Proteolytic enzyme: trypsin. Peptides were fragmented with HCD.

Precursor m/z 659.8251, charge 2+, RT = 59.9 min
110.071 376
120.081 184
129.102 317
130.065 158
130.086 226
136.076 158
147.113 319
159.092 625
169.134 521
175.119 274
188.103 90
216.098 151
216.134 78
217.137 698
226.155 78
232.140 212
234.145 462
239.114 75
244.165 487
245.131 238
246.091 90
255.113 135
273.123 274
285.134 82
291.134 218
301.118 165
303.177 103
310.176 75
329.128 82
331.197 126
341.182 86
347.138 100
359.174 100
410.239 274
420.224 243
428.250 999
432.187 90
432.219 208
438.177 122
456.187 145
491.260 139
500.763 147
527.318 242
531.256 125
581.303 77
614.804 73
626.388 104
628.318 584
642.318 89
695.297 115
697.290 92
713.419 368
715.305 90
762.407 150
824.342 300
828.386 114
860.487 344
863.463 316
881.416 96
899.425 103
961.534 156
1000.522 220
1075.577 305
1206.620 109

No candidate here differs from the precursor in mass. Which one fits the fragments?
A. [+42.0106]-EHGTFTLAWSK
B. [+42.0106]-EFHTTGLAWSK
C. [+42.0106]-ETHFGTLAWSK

Result: B, [+42.0106]-EFHTTGLAWSK.

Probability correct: 99%
Ions assigned:
* 147.113 = y1
* 234.145 = y2
* 420.224 = y3
* 491.260 = y4
* 762.407 = y7
* 863.463 = y8
* 1000.522 = y9
* 500.763 = y9 2+
* 456.187 = b3
* 715.305 = b6
* 828.386 = b7
* 899.425 = b8
* 129.102 = y1-H2O
* 130.086 = y1-NH3
* 216.134 = y2-H2O
* 301.118 = b2-H2O
* 438.177 = b3-H2O
* 697.290 = b6-H2O
* 881.416 = b8-H2O
* 291.134 = a2
* 110.071 = immonium H
* 120.081 = immonium F
* 159.092 = immonium W